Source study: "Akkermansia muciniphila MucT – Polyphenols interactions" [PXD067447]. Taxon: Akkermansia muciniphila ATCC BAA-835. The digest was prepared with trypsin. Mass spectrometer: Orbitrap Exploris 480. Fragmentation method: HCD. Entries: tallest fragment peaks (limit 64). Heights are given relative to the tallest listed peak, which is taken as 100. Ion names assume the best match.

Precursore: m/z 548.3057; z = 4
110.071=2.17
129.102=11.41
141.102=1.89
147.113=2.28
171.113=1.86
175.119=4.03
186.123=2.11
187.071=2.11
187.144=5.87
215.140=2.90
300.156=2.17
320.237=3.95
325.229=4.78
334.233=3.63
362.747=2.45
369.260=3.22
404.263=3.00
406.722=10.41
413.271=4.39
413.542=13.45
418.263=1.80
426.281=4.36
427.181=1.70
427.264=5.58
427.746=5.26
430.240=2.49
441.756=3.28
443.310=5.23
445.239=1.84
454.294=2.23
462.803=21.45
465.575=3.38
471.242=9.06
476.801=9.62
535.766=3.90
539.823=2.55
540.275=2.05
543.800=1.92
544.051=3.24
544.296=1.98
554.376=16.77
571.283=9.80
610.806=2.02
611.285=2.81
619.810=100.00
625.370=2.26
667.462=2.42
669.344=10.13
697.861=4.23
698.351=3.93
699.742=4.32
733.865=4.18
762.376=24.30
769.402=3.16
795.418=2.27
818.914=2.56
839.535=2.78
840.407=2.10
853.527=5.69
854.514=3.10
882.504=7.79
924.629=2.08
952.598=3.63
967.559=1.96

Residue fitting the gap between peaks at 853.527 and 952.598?
The match is valine (V): gap 99.071, residue mass 99.068.

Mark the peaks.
[(619.810, "y11(2+)"), (762.376, "y14(2+)"), (554.376, "b5"), (413.542, "y11(3+)"), (406.722, "y7(2+)"), (669.344, "y12(2+)"), (571.283, "y10(2+)"), (476.801, "b9(2+)"), (471.242, "y8(2+)"), (853.527, "b8"), (427.264, "b8(2+)"), (325.229, "b6-H2O(2+)"), (426.281, "b4"), (733.865, "y13(2+)"), (175.119, "y1"), (698.351, "y6-NH3"), (535.766, "y9(2+)"), (952.598, "b9"), (334.233, "b6(2+)"), (544.051, "precursor-NH3(4+)"), (369.260, "b3"), (818.914, "y15(2+)"), (430.240, "y4"), (362.747, "b7(2+)"), (667.462, "b6"), (795.418, "y7-NH3"), (625.370, "b12(2+)"), (300.156, "int. IGE"), (187.071, "int. GE"), (186.123, "int. GK"), (610.806, "y11-H2O(2+)"), (544.296, "precursor-NH3(4+) iso1"), (543.800, "precursor-H2O(4+)"), (171.113, "int. LG"), (418.263, "b8-H2O(2+)"), (427.181, "int. PAEE")]

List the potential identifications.
RVLGKIGEVPAEEPERPASR - firm, 99%

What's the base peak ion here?
The ion y11(2+) gives the peak at m/z 619.810; it corresponds to the last 11 residues (PAEEPERPASR), charge 2+.

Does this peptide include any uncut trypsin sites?
The missed-cleavage count is 2, with no cut after R1 and K5.